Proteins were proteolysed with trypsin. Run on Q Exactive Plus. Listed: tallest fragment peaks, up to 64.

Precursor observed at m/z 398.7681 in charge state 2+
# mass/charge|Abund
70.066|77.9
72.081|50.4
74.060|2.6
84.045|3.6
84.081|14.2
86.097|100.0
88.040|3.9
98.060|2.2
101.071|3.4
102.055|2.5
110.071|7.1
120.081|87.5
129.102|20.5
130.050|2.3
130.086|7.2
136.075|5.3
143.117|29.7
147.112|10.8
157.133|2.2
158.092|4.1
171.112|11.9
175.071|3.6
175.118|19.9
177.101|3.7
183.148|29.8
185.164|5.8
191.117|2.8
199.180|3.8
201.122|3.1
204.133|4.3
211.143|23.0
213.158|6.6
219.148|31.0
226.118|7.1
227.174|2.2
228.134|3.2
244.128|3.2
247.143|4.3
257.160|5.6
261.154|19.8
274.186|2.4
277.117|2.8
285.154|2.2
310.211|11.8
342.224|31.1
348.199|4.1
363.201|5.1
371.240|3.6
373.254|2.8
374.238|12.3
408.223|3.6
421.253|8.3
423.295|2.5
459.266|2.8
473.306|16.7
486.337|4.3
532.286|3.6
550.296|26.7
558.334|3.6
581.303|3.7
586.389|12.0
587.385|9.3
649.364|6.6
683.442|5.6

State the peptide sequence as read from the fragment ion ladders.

Precursor m/z 398.7681 at 2+ works out to 795.522 Da neutral mass.

The y series is read from the C-terminus and starts from water plus a proton (19.018):
y1 147.112: +128.094 = K
y2 261.154: +114.042 = N
y3 374.238: +113.084 = L/I
y4 473.306: +99.068 = V
y5 586.389: +113.083 = L/I
y6 683.442: +97.053 = P
From the last y ion up to MH+: 113.09 = L/I

b-ion ladder, read starting at the N-terminus, from a single proton (1.007):
b2 211.143: +210.136 = a gap that fits L/I + P (order open)
b4 423.295: +212.152 = a gap that fits L/I + V (order open)
Remainder from the last b ion to MH+ minus water: 355.22 = a gap, left open

The peptide matched here is LPLVLNK; its mass is calculated as 795.522 Da. The steps do not tell L from I, so the letters chosen there are not shown by the ladders.

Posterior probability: 0.99
What each peak is:
- P immonium, 70.066
- V immonium, 72.081
- K-NH3 immonium, 84.081
- L/I immonium, 86.097
- y1-H2O, 129.102
- y1-NH3, 130.086
- y1, 147.112
- a2, 183.148
- int. LV-CO, 185.164
- b2, 211.143
- int. LV, 213.158
- int. LN, 228.134
- y2-NH3, 244.128
- y2, 261.154
- int. PLV, 310.211
- y6++, 342.224
- y3, 374.238
- b4, 423.295
- y4, 473.306
- y5, 586.389
- y6, 683.442